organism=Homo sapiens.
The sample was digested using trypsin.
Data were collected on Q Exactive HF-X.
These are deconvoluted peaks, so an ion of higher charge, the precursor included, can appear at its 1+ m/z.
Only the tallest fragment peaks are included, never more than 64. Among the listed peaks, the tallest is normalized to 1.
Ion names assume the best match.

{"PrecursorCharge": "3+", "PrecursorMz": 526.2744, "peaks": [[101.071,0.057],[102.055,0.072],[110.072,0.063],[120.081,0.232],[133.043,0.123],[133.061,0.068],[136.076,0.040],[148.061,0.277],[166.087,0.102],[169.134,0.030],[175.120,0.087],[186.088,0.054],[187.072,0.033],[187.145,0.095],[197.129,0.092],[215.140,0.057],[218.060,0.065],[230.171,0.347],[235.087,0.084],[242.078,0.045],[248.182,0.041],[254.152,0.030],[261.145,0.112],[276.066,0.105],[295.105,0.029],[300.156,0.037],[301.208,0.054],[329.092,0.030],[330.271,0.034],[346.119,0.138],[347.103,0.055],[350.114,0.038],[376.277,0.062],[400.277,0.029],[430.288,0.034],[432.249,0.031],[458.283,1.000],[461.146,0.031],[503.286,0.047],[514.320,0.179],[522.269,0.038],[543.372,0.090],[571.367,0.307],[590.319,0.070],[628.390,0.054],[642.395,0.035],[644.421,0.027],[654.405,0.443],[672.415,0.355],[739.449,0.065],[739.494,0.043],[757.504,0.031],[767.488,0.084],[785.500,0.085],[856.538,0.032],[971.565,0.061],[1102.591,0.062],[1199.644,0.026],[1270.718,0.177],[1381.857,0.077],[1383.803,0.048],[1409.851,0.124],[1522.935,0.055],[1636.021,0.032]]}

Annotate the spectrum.
* 148.061 = y1
* 261.145 = y2
* 458.283 = b1
* 571.367 = b2
* 672.415 = b3
* 785.500 = b4
* 856.538 = b5
* 971.565 = b6
* 654.405 = b3-H2O
* 767.488 = b4-H2O
* 430.288 = a1
* 543.372 = a2
* 644.421 = a3
* 757.504 = a4
* 186.088 = int. GQ
* 187.072 = int. AD
* 187.145 = int. IT-CO
* 197.129 = int. IT-H2O
* 215.140 = int. IT
* 218.060 = int. C(cam)G
* 276.066 = int. DC(cam)
* 300.156 = int. IAD
* 346.119 = int. C(cam)GQ
* 347.103 = int. ADC(cam)
* 461.146 = int. DC(cam)GQ
* 101.071 = Imm-Q
* 102.055 = Imm-E
* 133.043 = Imm-C(cam)
* 230.171 = tag ion

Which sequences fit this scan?
(tmt)-K(succ)ITIADC(cam)GQLE (highly likely)

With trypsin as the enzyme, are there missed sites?
None.

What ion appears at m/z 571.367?
Ion: b2. m/z: 571.367. Corresponds to the first 2 residues (KI), charge 1+.

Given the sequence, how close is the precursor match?
The calculated m/z comes out at 526.2745, for an error of -0.2 ppm.